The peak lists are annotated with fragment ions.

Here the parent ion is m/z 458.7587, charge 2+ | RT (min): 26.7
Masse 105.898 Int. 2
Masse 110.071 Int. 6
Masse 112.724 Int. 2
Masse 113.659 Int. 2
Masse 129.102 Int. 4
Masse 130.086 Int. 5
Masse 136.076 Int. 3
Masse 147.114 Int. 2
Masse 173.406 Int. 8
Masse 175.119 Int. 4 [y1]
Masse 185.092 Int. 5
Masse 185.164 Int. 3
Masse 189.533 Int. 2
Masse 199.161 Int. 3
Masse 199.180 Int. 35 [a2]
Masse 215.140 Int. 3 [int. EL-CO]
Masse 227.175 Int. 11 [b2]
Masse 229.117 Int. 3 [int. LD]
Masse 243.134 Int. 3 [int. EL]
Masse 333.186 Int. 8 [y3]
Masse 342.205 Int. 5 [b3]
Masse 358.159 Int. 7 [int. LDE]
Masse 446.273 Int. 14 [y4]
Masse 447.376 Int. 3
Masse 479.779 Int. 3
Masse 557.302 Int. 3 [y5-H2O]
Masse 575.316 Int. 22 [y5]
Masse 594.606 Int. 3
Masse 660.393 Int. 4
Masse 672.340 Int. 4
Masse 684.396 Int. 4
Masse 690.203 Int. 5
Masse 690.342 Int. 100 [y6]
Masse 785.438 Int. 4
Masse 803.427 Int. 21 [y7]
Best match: LLDELASR
How sure: 0.99
PTMs: none | Calculated monoisotopic mass: 915.5025 Da | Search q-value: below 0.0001 | Taxon: Ferrimicrobium acidiphilum

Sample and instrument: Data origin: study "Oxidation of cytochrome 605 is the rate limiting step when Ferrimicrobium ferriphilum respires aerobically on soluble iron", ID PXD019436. The sample material stems from Ferrimicrobium acidiphilum DSM 19497. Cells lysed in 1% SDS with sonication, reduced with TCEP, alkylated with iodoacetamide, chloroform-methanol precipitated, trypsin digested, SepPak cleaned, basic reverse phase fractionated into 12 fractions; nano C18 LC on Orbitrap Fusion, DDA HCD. Proteins were cut into peptides with trypsin. Acquired on Orbitrap Fusion with HCD.